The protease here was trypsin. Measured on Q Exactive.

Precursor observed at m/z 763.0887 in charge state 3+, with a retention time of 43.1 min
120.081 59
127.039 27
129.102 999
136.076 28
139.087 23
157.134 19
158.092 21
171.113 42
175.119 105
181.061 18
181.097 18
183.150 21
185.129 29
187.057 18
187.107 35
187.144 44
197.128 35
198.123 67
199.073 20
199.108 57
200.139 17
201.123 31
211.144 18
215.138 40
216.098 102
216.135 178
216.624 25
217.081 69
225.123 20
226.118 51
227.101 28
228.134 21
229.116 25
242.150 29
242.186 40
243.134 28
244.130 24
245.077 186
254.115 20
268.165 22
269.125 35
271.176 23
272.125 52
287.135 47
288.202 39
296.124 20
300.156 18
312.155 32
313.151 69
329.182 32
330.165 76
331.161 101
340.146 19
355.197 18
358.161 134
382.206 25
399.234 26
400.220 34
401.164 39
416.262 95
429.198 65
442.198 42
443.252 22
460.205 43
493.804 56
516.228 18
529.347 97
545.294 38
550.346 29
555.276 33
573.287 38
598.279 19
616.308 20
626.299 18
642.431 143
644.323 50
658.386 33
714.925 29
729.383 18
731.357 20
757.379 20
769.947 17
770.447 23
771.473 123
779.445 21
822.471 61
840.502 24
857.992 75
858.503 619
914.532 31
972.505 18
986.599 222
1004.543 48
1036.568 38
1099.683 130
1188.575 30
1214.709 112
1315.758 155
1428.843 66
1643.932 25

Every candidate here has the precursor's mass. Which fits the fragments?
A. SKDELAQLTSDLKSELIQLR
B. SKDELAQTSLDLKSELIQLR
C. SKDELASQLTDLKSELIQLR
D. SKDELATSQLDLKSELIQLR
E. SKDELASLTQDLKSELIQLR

C fits best. b and y ions matched to peaks: 23 for A, 23 for B, 29 for C, 23 for D and 24 for E.

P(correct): 99%
Ions assigned:
m/z 157.134: internal-LA-CO
m/z 158.092: y1-NH3
m/z 175.119: y1
m/z 185.129: internal-LA
m/z 187.144: internal-LT-CO
m/z 197.128: internal-LT-H2O
m/z 198.123: b2-H2O
m/z 199.073: internal-TD-H2O
m/z 199.108: b2-NH3
m/z 215.138: internal-LT
m/z 216.098: internal-SQ
m/z 216.135: b2
m/z 217.081: internal-TD
m/z 225.123: internal-EL-H2O
m/z 242.150: internal-QL
m/z 242.186: internal-LK
m/z 243.134: internal-EL
m/z 244.130: internal-KD
m/z 245.077: internal-DE
m/z 269.125: internal-ASQ-H2O
m/z 271.176: y2-NH3
m/z 287.135: internal-ASQ
m/z 288.202: y2
m/z 312.155: internal-LTD-H2O
m/z 313.151: b3-H2O
m/z 329.182: internal-SQL
m/z 330.165: internal-LTD
m/z 331.161: b3
m/z 358.161: internal-DEL
m/z 399.234: y3-NH3
m/z 400.220: internal-LASQ
m/z 416.262: y3
m/z 429.198: internal-DELA
m/z 442.198: b4-H2O
m/z 443.252: internal-LTDL
m/z 460.205: b4
m/z 493.804: y8++
m/z 529.347: y4
m/z 545.294: a5
m/z 550.346: y9++
m/z 555.276: b5-H2O
m/z 573.287: b5
m/z 642.431: y5
m/z 644.323: b6
m/z 658.386: y11++
m/z 714.925: y12++
m/z 731.357: b7
m/z 769.947: y13-H2O++
m/z 770.447: y13-NH3++
m/z 771.473: y6
m/z 822.471: y14++
m/z 840.502: y7-H2O
m/z 857.992: y15++
m/z 858.503: y7
m/z 914.532: y16++
m/z 972.505: b9
m/z 986.599: y8
m/z 1036.568: y18++
m/z 1099.683: y9
m/z 1188.575: b11
m/z 1214.709: y10
m/z 1315.758: y11
m/z 1428.843: y12
m/z 1643.932: y14